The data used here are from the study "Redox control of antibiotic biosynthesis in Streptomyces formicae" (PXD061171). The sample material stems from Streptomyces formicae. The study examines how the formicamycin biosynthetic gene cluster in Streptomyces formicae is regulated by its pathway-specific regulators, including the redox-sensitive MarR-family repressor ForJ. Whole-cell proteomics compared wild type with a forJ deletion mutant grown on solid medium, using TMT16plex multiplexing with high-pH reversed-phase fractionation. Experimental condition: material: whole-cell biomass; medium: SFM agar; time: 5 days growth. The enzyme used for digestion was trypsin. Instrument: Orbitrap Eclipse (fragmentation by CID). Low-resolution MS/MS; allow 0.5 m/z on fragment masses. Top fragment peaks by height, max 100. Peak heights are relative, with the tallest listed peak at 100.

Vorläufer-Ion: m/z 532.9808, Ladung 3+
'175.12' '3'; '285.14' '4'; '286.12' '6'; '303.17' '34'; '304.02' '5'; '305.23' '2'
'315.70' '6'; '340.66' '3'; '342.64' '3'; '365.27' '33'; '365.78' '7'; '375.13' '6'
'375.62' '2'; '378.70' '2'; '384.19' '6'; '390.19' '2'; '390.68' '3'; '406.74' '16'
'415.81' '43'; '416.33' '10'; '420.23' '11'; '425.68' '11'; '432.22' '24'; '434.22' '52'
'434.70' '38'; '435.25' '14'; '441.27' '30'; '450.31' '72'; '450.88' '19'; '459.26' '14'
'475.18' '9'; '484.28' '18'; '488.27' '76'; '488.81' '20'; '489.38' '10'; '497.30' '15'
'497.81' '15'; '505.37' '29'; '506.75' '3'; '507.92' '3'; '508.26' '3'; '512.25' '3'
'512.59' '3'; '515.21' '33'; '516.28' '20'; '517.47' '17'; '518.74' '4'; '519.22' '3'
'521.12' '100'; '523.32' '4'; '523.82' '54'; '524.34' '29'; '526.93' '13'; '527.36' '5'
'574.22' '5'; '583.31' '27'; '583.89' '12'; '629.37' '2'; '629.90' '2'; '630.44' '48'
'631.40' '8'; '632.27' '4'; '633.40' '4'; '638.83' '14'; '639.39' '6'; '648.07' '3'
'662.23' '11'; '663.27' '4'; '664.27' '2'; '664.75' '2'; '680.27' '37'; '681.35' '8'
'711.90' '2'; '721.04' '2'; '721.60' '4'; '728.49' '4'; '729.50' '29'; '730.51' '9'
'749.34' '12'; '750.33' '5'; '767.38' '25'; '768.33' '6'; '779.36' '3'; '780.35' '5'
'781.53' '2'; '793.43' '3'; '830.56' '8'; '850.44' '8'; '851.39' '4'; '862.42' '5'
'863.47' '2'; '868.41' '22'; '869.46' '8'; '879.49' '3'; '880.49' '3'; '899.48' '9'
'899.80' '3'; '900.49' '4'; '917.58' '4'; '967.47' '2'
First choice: [TMTpro]-VLIVTSFTEQR (0.99)
Mods: a TMTpro tag on the N-terminus
Chemical formula: C66[13C]7H122N16[15N]2O21
Calculated monoisotopic mass: 1595.9207 Da
Share of listed intensity explained: 51%
Taxon: Streptomyces formicae
Order taken from the database: V1-I3, F7-T8
Assignments:
y1	175.12
y2	303.17
y3	432.22
y5	680.27
y5^2	340.66
y6	767.38
y6^2	384.19
y7	868.41
y7^2	434.70
y8	967.47
y8^2	484.28
b3	630.44
b4	729.50
b4^2	365.27
b5	830.56
b5^2	415.81
b6	917.58
b6^2	459.26
b8^2	583.31
y2-H2O	285.14
y2-NH3	286.12
y4-H2O	515.21
y6-H2O	749.34
y7-H2O	850.44
y7-H2O^2	425.68
b5-H2O^2	406.74
b6-H2O^2	450.31
b7-H2O^2	523.82
b9-H2O^2	638.83
prec-H2O^3	526.93
b3 isotope	631.40
y5 isotope	681.35
b4 isotope	730.51
y6 isotope	768.33
y7 isotope	869.46